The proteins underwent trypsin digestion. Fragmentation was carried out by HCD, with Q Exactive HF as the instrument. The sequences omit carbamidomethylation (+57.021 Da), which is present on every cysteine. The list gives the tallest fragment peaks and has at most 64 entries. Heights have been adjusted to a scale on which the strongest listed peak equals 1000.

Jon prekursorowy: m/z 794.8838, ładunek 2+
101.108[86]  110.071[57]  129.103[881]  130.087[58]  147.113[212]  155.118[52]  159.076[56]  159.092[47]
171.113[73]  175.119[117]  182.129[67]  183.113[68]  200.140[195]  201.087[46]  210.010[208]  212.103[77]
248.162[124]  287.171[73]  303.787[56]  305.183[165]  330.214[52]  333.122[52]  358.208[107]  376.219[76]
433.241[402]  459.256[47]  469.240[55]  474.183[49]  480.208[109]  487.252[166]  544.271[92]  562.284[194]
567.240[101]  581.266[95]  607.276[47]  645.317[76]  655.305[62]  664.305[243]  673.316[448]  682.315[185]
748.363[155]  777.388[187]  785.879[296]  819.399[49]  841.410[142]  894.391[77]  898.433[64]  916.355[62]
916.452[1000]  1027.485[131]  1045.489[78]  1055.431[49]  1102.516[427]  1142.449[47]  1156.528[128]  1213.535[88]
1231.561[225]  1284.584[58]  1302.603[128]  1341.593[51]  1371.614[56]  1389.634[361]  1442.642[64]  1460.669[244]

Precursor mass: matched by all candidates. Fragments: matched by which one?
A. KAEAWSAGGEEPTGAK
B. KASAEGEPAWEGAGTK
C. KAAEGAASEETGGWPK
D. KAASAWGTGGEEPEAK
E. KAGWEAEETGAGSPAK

B; KASAEGEPAWEGAGTK. b and y ions matched in the spectrum: 10 for A, 28 for B, 8 for C, 8 for D and 7 for E.

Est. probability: 0.99
Peak annotations: 147.113 [y_1], 248.162 [y_2], 305.183 [y_3], 376.219 [y_4], 433.241 [y_5], 562.284 [y_6], 748.363 [y_7], 819.399 [y_8], 916.452 [y_9], 1045.489 [y_10], 1102.516 [y_11], 1231.561 [y_12], 1302.603 [y_13], 1389.634 [y_14], 1460.669 [y_15], 200.140 [b_2], 287.171 [b_3], 358.208 [b_4], 487.252 [b_5], 544.271 [b_6], 673.316 [b_7], 841.410 [b_9], 1027.485 [b_10], 1156.528 [b_11], 607.276 [b_12 2+], 1284.584 [b_13], 1341.593 [b_14], 1442.642 [b_15], 129.103 [y_1-H2O], 130.087 [y_1-NH3], 898.433 [y_9-H2O], 1371.614 [y_14-H2O], 182.129 [b_2-H2O], 183.113 [b_2-NH3], 469.240 [b_5-H2O], 655.305 [b_7-H2O], 101.108 [a_1], 330.214 [a_4], 459.256 [a_5], 645.317 [a_7], 785.879 [parent-H2O 2+], 159.076 [int AS], 201.087 [int AE], 159.092 [immonium W]